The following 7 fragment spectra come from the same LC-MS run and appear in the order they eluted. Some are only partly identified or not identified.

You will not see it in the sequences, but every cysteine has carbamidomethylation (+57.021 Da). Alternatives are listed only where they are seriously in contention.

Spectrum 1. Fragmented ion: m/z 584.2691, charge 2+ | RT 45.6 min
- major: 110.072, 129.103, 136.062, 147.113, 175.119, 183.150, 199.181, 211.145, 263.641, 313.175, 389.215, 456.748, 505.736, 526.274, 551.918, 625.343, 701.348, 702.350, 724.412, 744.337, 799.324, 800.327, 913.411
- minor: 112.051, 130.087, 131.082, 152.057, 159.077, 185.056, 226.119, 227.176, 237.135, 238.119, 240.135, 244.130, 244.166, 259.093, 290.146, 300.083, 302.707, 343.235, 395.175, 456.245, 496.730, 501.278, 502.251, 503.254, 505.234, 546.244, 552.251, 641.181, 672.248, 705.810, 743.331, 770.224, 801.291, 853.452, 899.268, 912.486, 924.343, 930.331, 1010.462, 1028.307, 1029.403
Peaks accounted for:
147.113 y1
343.235 y3
799.324 y7
505.234 y9++
159.077 b2
129.103 y1-H2O
130.087 y1-NH3
701.348 y7-H3PO4
456.245 y9-H3PO4++
238.119 b3-H2O
131.082 a2
Match: ASPLS[Phospho]SDSPVK 45%; else ASPLSSDS[Phospho]PVK 35%; else ASPLSS[Phospho]DSPVK 10%
Localization is not certain.
Species: Homo sapiens

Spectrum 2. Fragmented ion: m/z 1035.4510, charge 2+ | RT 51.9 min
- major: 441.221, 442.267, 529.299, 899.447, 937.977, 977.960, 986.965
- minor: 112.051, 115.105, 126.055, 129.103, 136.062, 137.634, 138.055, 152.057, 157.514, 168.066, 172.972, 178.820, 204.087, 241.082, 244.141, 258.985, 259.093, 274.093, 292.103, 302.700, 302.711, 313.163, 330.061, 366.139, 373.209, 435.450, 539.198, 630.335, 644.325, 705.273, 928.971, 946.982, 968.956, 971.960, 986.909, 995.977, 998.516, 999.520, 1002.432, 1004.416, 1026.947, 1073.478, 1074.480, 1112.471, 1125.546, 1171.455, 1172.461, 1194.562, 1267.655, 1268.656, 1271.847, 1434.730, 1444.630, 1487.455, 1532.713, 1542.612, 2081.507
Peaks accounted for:
442.267 y4
529.299 y5
644.325 y6
899.447 y9
998.516 y10
1267.655 y13
244.141 b2
539.198 b4
1171.455 b10
129.103 y1-H2O
313.163 b3-H3PO4
441.221 b4-H3PO4
705.273 b6-H3PO4
1073.478 b10-H3PO4
1026.947 prec-NH3++
1074.480 b10-H3PO4 isotope
1172.461 b10 isotope
Match: RSS[Phospho]QPS[Phospho]PTAVPASDSPPTK 85%; else RS[Phospho]SQPS[Phospho]PTAVPASDSPPTK 15%
Localization is not certain.
Mass error: +0.3 ppm | Intensity explained: 31% | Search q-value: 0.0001 | Species: Homo sapiens

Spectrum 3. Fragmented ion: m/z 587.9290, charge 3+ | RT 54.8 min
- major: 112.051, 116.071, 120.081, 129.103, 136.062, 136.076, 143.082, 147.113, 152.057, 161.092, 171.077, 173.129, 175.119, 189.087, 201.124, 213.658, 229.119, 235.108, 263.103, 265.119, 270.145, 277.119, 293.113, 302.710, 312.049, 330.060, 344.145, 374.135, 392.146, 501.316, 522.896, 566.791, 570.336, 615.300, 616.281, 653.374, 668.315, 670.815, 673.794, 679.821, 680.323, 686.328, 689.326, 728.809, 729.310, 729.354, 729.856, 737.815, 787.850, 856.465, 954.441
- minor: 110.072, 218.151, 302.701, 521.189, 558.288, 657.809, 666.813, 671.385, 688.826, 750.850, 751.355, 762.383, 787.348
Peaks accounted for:
175.119 y1
501.316 y4
668.315 y5
954.441 y8
737.815 y12++
787.348 y13++
189.087 b2
570.336 y5-H3PO4
671.385 y6-H3PO4
751.355 y6-H2O
856.465 y8-H3PO4
566.791 y10-H3PO4++
688.826 y12-H3PO4++
728.809 y12-H2O++
171.077 b2-H2O
270.145 b3-H2O
161.092 a2
344.145 internal-VED
374.135 internal-EDF-H2O
392.146 internal-EDF
521.189 internal-EDFE
120.081 imm(F)
689.326 y12-H3PO4++ isotope
729.310 y12-H2O++ isotope
Match: STVEDFEANTS[Phospho]PTKR 99%
Mass error: +1.9 ppm | Intensity explained: 39% | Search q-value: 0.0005 | Species: Homo sapiens

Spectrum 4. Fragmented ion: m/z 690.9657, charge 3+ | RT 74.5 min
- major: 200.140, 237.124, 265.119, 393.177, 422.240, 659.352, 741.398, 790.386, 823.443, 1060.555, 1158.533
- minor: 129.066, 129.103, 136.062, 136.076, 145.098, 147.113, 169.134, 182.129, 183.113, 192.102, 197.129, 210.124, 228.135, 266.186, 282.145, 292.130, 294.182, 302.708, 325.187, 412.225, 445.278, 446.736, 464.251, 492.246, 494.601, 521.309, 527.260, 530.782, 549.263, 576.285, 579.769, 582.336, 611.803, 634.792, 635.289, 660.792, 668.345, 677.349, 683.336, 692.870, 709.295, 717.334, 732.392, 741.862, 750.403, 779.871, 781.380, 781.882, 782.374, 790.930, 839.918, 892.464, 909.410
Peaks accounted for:
549.263 y5
709.295 y6
909.410 y8
683.336 b7
145.098 a2
Match: TAQDPGIS[Phospho]PSQSLCAESSR 50%; else TAQDPGISPS[Phospho]QSLCAESSR 5%
Localization is not certain.

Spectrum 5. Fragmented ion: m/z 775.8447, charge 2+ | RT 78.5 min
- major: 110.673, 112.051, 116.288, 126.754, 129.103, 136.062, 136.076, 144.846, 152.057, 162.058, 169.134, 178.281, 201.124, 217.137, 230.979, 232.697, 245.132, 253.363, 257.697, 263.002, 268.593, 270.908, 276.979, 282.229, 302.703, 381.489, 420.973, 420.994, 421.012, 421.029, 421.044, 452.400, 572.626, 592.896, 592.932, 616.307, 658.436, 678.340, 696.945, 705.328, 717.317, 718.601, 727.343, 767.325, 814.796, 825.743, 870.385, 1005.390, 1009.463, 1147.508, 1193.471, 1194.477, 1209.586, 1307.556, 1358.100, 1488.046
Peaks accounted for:
1005.390 y8
1193.471 y10
245.132 b2
129.103 y1-H2O
217.137 a2
767.325 prec-NH3++
136.076 imm(Y)
Match: LMLSTSEYSQS[Phospho]PK 45%; else LMLSTSEY[Phospho]SQSPK 20%; else LMLSTSEYS[Phospho]QSPK 15%
Localization is not certain.
Species: Homo sapiens

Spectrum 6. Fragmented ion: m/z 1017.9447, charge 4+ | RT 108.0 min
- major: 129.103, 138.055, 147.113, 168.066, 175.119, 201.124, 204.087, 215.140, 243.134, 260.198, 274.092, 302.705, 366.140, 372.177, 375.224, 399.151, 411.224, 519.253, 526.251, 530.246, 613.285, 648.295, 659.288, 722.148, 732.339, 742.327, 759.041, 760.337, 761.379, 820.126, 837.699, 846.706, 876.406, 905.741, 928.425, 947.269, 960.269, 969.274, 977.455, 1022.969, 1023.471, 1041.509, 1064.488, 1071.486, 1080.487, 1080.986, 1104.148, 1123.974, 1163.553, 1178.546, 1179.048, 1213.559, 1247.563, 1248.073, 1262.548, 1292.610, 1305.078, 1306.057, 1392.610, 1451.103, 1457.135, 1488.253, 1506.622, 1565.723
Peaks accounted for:
175.119 y1
519.253 y4
648.295 y5
761.379 y6
876.406 y7
977.455 y8
1064.488 y9
1163.553 y10
1022.969 y17++
1080.487 y18++
1178.546 y20++
243.134 b2
372.177 b3
530.246 b5
659.288 b6
760.337 b7
928.425 b9
1041.509 b10
1071.486 y18-H2O++
742.327 b7-H2O
215.140 a2
732.339 a7
411.224 internal-PALE
526.251 internal-PALED
613.285 internal-PALEDS
1023.471 y17++ isotope
1080.986 y18++ isotope
1179.048 y20++ isotope
Match: IEESAETPALEDSSSS[Phospho]PVDSQQHSWQVSTDIENTER 55%; else IEESAETPALEDSS[Phospho]SSPVDSQQHSWQVSTDIENTER 15%; else IEESAETPALEDS[Phospho]SSSPVDSQQHSWQVSTDIENTER 15%; else IEESAETPALEDSSS[Phospho]SPVDSQQHSWQVSTDIENTER 10%
Localization is not certain.
Species: Homo sapiens

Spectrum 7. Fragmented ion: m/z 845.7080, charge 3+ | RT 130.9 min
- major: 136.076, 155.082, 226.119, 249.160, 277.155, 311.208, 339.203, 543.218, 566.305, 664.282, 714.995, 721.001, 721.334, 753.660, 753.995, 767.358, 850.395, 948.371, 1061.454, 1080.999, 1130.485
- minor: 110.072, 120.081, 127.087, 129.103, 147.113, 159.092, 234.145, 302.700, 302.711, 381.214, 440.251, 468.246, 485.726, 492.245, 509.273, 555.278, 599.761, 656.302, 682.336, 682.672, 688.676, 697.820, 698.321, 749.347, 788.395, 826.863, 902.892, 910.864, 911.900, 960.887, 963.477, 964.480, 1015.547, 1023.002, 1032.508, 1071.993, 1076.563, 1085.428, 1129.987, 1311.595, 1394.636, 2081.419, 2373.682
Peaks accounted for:
147.113 y1
234.145 y2
381.214 y3
468.246 y4
555.278 y5
767.358 y7
948.371 y8
1061.454 y9
1311.595 y11
656.302 y11++
826.863 y14++
960.887 y16++
1129.987 y20++
753.660 y20+++
277.155 b2
129.103 y1-H2O
749.347 y7-H2O
850.395 y8-H3PO4
963.477 y9-H3PO4
1076.563 y10-H3PO4
911.900 y16-H3PO4++
1080.999 y20-H3PO4++
249.160 a2
127.087 internal-PG-CO
155.082 internal-PG
226.119 internal-PGA
339.203 internal-LPGA
440.251 internal-PGAIT
110.072 imm(H)
120.081 imm(F)
136.076 imm(Y)
753.995 y20+++ isotope
964.480 y9-H3PO4 isotope
1130.485 y20++ isotope
Match: YLPGAITS[Phospho]PDEHILT[Phospho]PDSSFSK 75%; else YLPGAIT[Phospho]SPDEHILT[Phospho]PDSSFSK 20%
Localization is not certain.
Species: Homo sapiens

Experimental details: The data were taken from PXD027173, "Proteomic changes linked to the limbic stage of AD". The sample material stems from Homo sapiens. Experimental condition: material: brain tissue, hippocampal formation; clinical group: Alzheimer's disease (Braak stage III-IV); extract: Fe(III)-IMAC phosphopeptide enrichment. Protease used: trypsin. Run on Q Exactive HF, fragmented with HCD.